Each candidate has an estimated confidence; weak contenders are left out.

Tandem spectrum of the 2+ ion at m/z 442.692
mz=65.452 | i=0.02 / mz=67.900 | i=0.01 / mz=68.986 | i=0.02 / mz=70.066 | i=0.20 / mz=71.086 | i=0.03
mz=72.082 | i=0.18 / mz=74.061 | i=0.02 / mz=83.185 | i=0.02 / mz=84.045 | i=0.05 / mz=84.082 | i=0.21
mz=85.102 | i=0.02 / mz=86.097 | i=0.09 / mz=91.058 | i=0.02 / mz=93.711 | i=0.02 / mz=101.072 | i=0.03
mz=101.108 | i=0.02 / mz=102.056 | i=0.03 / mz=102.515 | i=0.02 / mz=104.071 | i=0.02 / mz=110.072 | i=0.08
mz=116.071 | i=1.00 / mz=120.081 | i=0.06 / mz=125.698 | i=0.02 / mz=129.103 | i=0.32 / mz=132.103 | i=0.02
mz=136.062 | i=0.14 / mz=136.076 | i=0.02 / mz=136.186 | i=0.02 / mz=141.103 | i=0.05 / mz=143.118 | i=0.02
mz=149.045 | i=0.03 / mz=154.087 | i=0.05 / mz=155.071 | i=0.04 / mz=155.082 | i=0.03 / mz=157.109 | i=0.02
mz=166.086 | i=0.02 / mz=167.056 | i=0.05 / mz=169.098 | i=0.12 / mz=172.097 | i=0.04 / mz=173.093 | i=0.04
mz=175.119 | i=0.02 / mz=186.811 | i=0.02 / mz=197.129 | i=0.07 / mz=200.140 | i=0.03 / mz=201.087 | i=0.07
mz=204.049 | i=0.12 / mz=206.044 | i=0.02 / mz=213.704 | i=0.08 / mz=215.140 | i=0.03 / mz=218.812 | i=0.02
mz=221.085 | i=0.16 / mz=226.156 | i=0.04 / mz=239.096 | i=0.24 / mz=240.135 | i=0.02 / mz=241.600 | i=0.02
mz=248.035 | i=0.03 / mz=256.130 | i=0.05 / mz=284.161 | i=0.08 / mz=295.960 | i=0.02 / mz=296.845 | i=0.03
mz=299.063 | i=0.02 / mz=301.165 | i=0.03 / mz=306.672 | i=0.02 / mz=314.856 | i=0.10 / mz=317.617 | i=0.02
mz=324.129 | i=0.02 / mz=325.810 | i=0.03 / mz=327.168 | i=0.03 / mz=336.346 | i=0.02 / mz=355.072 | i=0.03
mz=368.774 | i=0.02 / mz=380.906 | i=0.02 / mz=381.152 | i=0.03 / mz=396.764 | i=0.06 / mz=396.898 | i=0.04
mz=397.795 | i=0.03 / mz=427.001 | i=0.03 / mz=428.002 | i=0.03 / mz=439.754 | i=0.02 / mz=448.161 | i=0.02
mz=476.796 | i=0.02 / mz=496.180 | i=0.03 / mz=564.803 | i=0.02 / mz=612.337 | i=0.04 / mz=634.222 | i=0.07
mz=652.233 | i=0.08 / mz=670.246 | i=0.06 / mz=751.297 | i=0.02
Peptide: GEHGDSSVP [near certain]
Mods: none | Matched intensity: 37% | Backbone bonds with an ion: 5 of 8 | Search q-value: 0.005 | Precursor neutral mass: 883.369 Da
Matched peaks:
116.071 → y1 +P
215.140 → y2 +V
324.129 → b3 +GEH
381.152 → b4 +G
496.180 → b5 +D
670.246 → b7 +SS
197.129 → y2-H2O
284.161 → y3-H2O
652.233 → b7-H2O
751.297 → b8-H2O
70.066 → immonium P
72.082 → immonium V
84.045 → immonium E-H2O
102.056 → immonium E
110.072 → immonium H

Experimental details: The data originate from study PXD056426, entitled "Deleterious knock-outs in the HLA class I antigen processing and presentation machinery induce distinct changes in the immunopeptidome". Sample species: Homo sapiens. Measurement was carried out with no protease digestion. Measured on Q Exactive HF (HCD).